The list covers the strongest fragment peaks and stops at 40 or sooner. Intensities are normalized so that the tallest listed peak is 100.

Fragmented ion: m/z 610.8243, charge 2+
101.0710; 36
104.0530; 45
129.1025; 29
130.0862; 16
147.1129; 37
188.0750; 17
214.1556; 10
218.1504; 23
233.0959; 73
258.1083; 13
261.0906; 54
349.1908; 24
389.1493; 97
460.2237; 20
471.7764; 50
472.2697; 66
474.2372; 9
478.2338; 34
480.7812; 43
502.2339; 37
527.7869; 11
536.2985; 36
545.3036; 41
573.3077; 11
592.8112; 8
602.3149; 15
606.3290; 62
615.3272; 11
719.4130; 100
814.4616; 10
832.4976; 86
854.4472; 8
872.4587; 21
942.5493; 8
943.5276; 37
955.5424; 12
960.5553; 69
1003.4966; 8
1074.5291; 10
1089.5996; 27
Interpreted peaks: 101.0710 is Q immonium, 104.0530 is M immonium, 129.1025 is y1-H2O, 130.0862 is y1-NH3, 147.1129 is y1, 218.1504 is y2, 233.0959 is a2, 258.1083 is int(EQ), 261.0906 is b2, 349.1908 is y3, 389.1493 is b3, 460.2237 is y4-H2O, 471.7764 is y8-H2O++, 472.2697 is y8-NH3++, 474.2372 is a4, 478.2338 is y4, 480.7812 is y8++, 502.2339 is b4, 536.2985 is y9-H2O++, 545.3036 is y9++, 602.3149 is p-NH3++, 606.3290 is y5, 719.4130 is y6, 832.4976 is y7, 854.4472 is b7-H2O, 872.4587 is b7, 942.5493 is y8-H2O, 943.5276 is y8-NH3, 960.5553 is y8, 1003.4966 is b8, 1074.5291 is b9, 1089.5996 is y9
Possible peptides:
  MEQIIKEMAK	firm
Calculated monoisotopic mass: 1219.6305 Da; Precursor error: +2.9 ppm; Share of listed intensity explained: 93%; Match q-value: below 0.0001; From protein: Small ribosomal subunit protein eS1 (rps3ae, Q6LZG0); Protein positions: 147-156; Neutral mass: 1219.634 Da; Order not fixed by the main ion series: none

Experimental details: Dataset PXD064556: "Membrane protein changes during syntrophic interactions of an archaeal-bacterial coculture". The study covers Nitratidesulfovibrio vulgaris str. Hildenborough and Methanococcus maripaludis S2. Sample details: treatment: monoculture; material: whole cells; medium: CCMA medium, anaerobic, 37 °C; time: stationary phase. Protein digestion was performed with trypsin. Instrument: Orbitrap Exploris 480, HCD.